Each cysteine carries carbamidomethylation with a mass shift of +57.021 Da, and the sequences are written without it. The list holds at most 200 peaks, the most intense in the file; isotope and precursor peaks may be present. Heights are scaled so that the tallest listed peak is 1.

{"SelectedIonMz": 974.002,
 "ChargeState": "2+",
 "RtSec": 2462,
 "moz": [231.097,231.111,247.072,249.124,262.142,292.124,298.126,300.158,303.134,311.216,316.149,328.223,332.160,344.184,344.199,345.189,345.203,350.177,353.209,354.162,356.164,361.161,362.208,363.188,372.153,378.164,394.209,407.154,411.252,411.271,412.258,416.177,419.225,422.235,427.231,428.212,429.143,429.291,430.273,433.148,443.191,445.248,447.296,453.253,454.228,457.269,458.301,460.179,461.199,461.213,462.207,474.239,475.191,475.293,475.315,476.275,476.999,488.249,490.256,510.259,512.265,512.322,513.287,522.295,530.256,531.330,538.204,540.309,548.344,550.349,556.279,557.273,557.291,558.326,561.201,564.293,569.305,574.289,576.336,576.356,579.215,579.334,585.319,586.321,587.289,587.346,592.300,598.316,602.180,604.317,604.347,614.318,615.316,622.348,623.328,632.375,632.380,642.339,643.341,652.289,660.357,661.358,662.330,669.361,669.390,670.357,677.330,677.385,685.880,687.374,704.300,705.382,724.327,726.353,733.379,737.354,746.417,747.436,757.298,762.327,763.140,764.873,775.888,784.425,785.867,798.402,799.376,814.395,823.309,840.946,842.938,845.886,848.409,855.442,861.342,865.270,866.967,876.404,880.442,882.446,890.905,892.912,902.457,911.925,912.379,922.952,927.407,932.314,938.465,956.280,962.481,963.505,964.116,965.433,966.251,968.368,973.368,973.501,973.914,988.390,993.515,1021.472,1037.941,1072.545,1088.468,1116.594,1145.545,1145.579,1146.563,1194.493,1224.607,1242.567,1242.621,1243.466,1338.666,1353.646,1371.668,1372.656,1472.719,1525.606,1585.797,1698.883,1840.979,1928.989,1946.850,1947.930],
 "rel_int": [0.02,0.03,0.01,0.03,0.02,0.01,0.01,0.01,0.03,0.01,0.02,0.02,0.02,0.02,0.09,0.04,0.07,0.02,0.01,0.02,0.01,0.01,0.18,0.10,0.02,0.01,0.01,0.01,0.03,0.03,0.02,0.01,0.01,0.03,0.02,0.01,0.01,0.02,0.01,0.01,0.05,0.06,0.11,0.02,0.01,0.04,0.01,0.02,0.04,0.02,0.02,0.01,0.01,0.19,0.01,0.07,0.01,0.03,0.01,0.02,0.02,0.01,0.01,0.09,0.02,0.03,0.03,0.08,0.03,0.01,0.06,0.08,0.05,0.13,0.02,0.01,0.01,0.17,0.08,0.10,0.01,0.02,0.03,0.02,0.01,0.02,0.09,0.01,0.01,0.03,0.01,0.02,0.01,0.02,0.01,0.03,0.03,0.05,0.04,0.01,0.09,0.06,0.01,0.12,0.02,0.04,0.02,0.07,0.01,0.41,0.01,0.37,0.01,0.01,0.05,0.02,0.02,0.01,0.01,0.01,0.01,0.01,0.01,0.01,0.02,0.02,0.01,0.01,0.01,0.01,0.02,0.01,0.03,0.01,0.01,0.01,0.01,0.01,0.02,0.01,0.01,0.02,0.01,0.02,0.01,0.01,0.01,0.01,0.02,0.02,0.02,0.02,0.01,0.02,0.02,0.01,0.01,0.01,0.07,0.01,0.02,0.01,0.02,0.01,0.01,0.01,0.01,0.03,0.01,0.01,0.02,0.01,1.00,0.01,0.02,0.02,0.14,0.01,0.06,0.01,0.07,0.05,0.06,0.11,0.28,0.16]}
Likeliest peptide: FTILTEPPSIDAGEITDK
Certainty: very high, 99%
Theoretical neutral mass: 1945.9884 Da | Explained intensity: 47% | Bond coverage: 12 of 17 | Species: Caulobacter vibrioides | Measured neutral mass: 1945.989 Da
Annotation:
262.14  y2+
363.19  y3+
476.28  y4+
662.33  y6+
733.38  y7+
848.41  y8+
1145.58  y11+
1242.62  y12+
1371.67  y13+
1472.72  y14+
1585.80  y15+
1698.88  y16+
249.12  b2+
362.21  b3+
475.29  b4+
576.34  b5+
705.38  b6+
564.29  y11-H2O++
1224.61  y12-H2O+
1353.65  y13-H2O+
677.33  y13-H2O++
840.95  y16-H2O++
231.11  b2-H2O+
344.20  b3-H2O+
558.33  b5-H2O+
687.37  b6-H2O+
784.43  b7-H2O+
447.30  a4+
548.34  a5+
677.39  a6+
231.10  int TE
300.16  int IDA
316.15  int SID
328.22  int TIL
344.18  int LTE
457.27  int ILTE
510.26  int PPSID

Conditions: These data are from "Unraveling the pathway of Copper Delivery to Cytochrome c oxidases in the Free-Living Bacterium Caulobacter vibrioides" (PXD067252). Species sampled: Caulobacter vibrioides NA1000. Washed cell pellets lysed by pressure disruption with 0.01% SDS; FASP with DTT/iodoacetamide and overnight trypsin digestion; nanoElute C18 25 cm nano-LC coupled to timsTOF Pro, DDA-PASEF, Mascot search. Sample details: strain: NA1000; material: whole cells. The protease here was trypsin. Recorded on timsTOF Pro.